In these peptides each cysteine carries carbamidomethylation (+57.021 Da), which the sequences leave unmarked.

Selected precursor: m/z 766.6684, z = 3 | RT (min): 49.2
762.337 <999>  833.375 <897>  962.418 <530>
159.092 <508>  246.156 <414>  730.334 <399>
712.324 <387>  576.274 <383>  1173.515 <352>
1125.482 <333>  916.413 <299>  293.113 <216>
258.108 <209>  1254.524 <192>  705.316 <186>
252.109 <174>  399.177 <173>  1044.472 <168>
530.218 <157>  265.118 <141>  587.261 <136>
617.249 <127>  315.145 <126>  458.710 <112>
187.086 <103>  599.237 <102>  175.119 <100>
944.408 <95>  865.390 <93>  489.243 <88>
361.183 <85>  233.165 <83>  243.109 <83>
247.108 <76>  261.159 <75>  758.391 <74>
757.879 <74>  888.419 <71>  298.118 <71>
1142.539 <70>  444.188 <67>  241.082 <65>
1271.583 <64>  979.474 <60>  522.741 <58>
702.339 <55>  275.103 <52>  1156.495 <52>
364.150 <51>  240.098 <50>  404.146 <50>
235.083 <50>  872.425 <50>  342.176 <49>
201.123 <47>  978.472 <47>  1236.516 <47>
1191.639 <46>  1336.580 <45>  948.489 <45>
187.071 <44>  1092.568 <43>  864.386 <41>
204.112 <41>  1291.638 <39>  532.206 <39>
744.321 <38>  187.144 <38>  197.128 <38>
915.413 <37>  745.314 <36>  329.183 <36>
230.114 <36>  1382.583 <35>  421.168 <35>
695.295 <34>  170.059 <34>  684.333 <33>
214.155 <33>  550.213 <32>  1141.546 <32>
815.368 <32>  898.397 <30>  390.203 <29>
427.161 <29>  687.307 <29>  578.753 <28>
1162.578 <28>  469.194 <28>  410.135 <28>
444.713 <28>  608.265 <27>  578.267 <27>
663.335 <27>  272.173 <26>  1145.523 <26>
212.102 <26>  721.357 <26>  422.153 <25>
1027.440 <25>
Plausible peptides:
1) NHFMSLWQEYEAGESQDAR, probability 99%
Modified residues: none
Elemental formula: C99H140N28O34S
Monoisotopic mass: 2296.9807 Da
Error: +1.1 ppm
Backbone bonds with an ion: 17 of 18
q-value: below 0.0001
From protein: HD domain-containing protein (GPY51_05020, A0A6L9JG48)
Observed mass: 2296.983 Da
Order taken from the database: N1-H2
Peak labels: immonium W 159.092, y1 175.119, internal GE 187.071, internal SL 201.123, internal QE-CO 230.114, b2-NH3 235.083, internal QE-H2O 240.098, y2 246.156, b2 252.109, internal QE 258.108, internal EY-CO 265.118, internal EY-H2O 275.103, internal EY 293.113, internal WQ 315.145, y3 361.183, internal YEA 364.150, b3 399.177, internal EYE-H2O 404.146, internal QEY 421.168, internal EYE 422.153, internal WQE 444.188, b7(2+) 458.710, y4 489.243, b8(2+) 522.741, b4 530.218, internal QEYE 550.213, y5 576.274, b9-NH3(2+) 578.753, b9(2+) 587.261, b5-H2O 599.237, b5 617.249, y6-H2O 687.307, a6 702.339, y6 705.316, b6-H2O 712.324, b6 730.334, y7-H2O 744.321, y7-NH3 745.314, y7 762.337, y8-H2O 815.368, y8 833.375, a7 888.419, b7-H2O 898.397, b7 916.413, y9-H2O 944.408, y9 962.418, b8-NH3 1027.440, b8 1044.472, y10 1125.482, a9 1145.523, b9-NH3 1156.495, b9 1173.515, y11-H2O 1236.516, y11 1254.524, b10 1336.580, y12 1382.583

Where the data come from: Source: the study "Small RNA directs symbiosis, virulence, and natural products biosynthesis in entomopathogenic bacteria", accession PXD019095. Derived from Photorhabdus laumondii. The protein sample was treated with trypsin for digestion. MS instrument: Q Exactive.